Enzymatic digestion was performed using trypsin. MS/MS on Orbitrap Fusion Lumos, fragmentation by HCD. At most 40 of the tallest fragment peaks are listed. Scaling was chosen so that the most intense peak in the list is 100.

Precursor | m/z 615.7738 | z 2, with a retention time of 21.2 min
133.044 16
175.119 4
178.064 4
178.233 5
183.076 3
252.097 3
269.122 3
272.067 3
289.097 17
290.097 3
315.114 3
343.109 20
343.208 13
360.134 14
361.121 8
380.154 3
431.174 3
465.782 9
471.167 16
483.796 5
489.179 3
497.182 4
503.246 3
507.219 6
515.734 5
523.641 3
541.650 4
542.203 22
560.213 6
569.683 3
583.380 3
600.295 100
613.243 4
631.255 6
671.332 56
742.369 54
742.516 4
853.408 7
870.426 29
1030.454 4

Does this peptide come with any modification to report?
Yes, the following: carbamidomethylation on C3 and carbamidomethylation on C8.

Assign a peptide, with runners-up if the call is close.
EAC(cam)QAAPC(cam)PAR (almost certain)

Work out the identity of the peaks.
133.044 (Imm-C(cam)), 175.119 (y1), 183.076 (b2-H2O), 289.097 (internal C(cam)Q), 343.109 (b3-H2O), 343.208 (y3), 360.134 (internal AC(cam)Q), 361.121 (b3), 431.174 (internal AC(cam)QA), 471.167 (b4-H2O), 489.179 (b4), 503.246 (y4), 507.219 (y9-NH3²⁺), 515.734 (y9²⁺), 542.203 (b5-H2O), 560.213 (b5), 600.295 (y5), 613.243 (b6-H2O), 631.255 (b6), 671.332 (y6), 742.369 (y7), 853.408 (y8-NH3), 870.426 (y8), 1030.454 (y9)